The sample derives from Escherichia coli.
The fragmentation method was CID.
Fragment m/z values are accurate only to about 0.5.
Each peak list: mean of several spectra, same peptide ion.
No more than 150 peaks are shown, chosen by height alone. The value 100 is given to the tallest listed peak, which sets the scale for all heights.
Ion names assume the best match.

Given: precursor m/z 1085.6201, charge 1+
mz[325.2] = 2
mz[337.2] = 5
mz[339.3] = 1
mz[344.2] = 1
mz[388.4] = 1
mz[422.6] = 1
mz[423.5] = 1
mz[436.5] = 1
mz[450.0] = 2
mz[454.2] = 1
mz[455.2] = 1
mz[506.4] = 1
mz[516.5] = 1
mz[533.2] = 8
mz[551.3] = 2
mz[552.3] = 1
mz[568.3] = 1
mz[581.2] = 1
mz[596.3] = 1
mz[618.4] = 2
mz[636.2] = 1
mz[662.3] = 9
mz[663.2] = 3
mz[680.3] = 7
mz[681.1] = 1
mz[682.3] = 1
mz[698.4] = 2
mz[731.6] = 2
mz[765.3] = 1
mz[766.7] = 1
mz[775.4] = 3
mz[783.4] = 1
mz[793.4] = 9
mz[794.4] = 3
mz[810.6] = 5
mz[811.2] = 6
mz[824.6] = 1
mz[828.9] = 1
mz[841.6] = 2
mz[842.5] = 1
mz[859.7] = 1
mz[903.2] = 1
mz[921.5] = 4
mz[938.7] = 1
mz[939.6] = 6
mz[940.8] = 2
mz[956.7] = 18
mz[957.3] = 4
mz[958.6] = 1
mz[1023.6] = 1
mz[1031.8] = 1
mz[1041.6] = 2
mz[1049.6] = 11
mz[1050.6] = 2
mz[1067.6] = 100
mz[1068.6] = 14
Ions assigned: 337.2 is b3-H2O | 551.3 is b5-H2O | 618.4 is y5 | 680.3 is b6-H2O | 698.4 is b6 | 793.4 is b7-H2O | 794.4 is b7-H2O isotope | 921.5 is b8-H2O | 956.7 is y8 | 1067.6 is parent-H2O
Rank 1: EPQLTELKK, probability 99%
Modifications: none | Calculated mass: 1084.6128 Da | Intensity explained: 59% | Backbone bonds with an ion: 3 of 8 | Protein's organism: Escherichia coli | Residues whose order the peaks leave open: P2-L4, T5-E6, L7-K9